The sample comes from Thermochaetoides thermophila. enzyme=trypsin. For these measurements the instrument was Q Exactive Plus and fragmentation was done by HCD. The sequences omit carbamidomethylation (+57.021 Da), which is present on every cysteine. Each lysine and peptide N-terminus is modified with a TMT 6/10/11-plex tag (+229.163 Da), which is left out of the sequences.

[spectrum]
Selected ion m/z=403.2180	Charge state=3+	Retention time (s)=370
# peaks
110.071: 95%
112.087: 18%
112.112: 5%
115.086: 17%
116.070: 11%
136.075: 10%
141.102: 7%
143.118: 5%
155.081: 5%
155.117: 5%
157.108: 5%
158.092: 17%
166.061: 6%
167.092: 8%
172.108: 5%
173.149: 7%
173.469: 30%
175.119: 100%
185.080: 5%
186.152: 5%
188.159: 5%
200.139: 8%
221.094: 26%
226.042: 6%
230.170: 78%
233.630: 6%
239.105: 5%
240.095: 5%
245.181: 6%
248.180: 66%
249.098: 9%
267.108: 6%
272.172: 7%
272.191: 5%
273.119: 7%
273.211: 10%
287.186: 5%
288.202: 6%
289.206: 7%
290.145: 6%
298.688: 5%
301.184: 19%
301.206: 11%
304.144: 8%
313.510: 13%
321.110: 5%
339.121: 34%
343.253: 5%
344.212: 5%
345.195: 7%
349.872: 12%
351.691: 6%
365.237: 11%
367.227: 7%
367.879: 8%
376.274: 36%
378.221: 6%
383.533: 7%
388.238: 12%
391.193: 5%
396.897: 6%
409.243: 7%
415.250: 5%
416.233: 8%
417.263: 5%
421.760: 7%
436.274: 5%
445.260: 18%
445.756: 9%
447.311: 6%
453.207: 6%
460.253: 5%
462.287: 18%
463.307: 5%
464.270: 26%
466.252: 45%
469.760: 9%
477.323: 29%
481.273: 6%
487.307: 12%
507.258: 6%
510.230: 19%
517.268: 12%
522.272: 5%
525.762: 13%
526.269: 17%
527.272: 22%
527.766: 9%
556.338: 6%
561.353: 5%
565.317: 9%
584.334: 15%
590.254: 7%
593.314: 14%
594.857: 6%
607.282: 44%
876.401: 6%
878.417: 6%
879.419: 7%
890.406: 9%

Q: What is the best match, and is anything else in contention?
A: ASGRPGYDR (very strong, 99%)

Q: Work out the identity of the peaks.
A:
y1	175.119
y2	290.145
y3	453.207
y4	510.230
y5	607.282
y5++	304.144
b1	301.206
b2	388.238
b3	445.260
b4++	301.184
b6++	378.221
b8++	517.268
y1-H2O	157.108
y1-NH3	158.092
y2-NH3	273.119
y5-NH3	590.254
y8-NH3	890.406
b4-NH3	584.334
a1	273.211
a3	417.263
R-NH3 immonium	112.087
Y immonium	136.075
whole tag	230.170

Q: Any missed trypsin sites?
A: No site was missed.

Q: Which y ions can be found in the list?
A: y1, y2, y3, y4 and y5.

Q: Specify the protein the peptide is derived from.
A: Uncharacterized protein (CTHT_0062720, G0SE73, Chaetomium thermophilum), residues 1322 to 1330.

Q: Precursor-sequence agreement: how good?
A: With a calculated m/z of 403.2176, the error comes to +1.1 ppm.